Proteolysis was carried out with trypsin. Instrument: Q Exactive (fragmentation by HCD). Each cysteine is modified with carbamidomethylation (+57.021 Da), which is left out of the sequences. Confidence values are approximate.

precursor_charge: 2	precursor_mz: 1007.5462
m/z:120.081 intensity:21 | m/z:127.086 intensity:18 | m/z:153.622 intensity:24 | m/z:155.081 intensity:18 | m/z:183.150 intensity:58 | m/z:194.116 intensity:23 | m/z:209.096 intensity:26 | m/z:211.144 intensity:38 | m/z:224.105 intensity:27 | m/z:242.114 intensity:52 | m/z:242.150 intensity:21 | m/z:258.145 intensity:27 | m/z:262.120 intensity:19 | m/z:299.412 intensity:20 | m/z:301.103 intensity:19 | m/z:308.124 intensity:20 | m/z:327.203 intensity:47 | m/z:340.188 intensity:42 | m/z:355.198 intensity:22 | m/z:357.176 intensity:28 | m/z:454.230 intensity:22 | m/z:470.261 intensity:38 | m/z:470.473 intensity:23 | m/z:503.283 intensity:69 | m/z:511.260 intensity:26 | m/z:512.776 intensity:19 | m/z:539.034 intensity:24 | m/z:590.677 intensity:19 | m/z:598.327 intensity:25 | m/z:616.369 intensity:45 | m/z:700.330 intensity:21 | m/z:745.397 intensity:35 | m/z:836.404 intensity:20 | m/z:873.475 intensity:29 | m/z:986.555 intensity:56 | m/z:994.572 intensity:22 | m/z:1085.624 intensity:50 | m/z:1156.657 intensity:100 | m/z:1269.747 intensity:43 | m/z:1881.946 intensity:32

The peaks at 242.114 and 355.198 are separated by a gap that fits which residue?
The match is leucine or isoleucine (L/I): gap 113.084, residue mass 113.084.

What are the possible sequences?
SGPLENFLAVIQEINIEK - 0.99

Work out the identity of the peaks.
m/z 503.28: y4
m/z 616.37: y5 +I
m/z 873.48: y7 +QE
m/z 986.56: y8 +I
m/z 1085.62: y9 +V
m/z 1156.66: y10 +A
m/z 1269.75: y11 +L
m/z 242.11: b3 +SGP
m/z 355.20: b4 +L
m/z 258.15: y2-H2O
m/z 224.11: b3-H2O
m/z 327.20: a4
m/z 127.09: internal GP-CO
m/z 155.08: internal GP
m/z 183.15: internal PL-CO
m/z 211.14: internal PL
m/z 242.15: internal IQ
m/z 262.12: internal NF
m/z 340.19: internal PLE
m/z 357.18: internal LEN
m/z 454.23: internal PLEN
m/z 470.26: internal VIQE
m/z 120.08: immonium F

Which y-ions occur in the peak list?
y4, y5, y7, y8, y9, y10 and y11.